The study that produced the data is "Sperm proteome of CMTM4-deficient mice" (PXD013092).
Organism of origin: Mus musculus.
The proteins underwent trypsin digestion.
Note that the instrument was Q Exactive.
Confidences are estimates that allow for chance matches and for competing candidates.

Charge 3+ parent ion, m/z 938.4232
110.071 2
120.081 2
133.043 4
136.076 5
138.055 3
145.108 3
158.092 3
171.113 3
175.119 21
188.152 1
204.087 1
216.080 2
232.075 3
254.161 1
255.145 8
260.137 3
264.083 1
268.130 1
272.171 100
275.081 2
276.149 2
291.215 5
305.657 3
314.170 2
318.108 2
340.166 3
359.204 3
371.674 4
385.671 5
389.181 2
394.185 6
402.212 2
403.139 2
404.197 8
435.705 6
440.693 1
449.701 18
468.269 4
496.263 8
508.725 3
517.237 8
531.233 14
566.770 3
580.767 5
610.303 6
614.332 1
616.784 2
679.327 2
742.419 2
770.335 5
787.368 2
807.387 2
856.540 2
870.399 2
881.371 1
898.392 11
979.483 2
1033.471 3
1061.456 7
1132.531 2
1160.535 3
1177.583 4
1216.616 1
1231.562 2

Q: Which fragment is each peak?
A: 175.12 y1 | 272.17 y2 | 979.48 y9 | 1177.58 y11 | 260.14 b1 | 359.20 b2 | 496.26 b3 | 610.30 b4 | 305.66 b4 2+ | 770.34 b5 | 385.67 b5 2+ | 898.39 b6 | 449.70 b6 2+ | 1061.46 b7 | 531.23 b7 2+ | 1160.54 b8 | 580.77 b8 2+ | 1231.56 b9 | 158.09 y1-NH3 | 254.16 y2-H2O | 255.15 y2-NH3 | 881.37 b6-NH3 | 440.69 b6-H2O 2+ | 468.27 a3 | 870.40 a6 | 1132.53 a8 | 171.11 int(VA) | 232.08 int(AC(+57.02)) | 275.08 int(NC(+57.02)) | 403.14 int(NC(+57.02)Q) | 110.07 H immonium | 120.08 F immonium | 133.04 C(cam) immonium | 136.08 Y immonium | 145.11 whole tag

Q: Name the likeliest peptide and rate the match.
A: (+144.10)-DVHNC(+57.02)QYVAC(+57.02)MNPTSGSFTIDPR (99%)

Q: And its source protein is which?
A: Dynein axonemal heavy chain 17 (Dnah17, Q69Z23), residues 2544 to 2566.

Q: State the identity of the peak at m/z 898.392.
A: m/z 898.392 = b6; the first 6 residues (DVHNCQ), charge 1+.

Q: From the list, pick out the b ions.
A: b1, b2, b3, b4, b5, b6, b7, b8 and b9.

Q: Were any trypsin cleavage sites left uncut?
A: No missed sites.